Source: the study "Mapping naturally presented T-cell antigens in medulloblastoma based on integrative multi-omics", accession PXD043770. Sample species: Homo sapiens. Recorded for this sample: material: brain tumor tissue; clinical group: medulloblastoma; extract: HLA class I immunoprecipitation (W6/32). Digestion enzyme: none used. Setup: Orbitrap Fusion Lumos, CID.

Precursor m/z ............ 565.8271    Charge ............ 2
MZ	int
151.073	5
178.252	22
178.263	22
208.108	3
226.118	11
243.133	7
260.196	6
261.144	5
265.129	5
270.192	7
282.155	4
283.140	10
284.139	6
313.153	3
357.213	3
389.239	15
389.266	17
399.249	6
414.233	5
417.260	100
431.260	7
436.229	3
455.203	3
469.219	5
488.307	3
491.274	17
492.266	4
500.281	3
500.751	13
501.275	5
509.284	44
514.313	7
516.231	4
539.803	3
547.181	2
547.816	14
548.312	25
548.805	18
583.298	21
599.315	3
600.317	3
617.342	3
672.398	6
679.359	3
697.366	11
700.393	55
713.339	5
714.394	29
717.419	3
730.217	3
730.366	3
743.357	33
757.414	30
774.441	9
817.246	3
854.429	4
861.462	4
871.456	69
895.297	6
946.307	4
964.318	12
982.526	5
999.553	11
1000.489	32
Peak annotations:
ion	m/z
y2	260.196
b2	270.192
internal PW	284.139
y3-NH3	357.213
a3	389.266
b3-H2O	399.249
y4-NH3	414.233
b3	417.260
y4	431.260
b7^2+	436.229
internal PWGN	455.203
b8-H2O^2+	491.274
b8^2+	500.281
b4	514.313
internal PWGNK	583.298
y5-NH3	600.317
y5	617.342
a5	672.398
y6-NH3	697.366
b5	700.393
y6	714.394
b6	757.414
b7-NH3	854.429
y7	861.462
b7	871.456
b8-NH3	982.526
b8	999.553
Top hit: RLFPWGNKL (confidence 99%)
Modifications: none
Calculated mass: 1129.6396 Da
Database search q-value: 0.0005
Protein match: Formylglycine-generating enzyme (SUMF1, Q8NBK3)
Residues: 242-250
Residues whose order the peaks leave open: R1-L2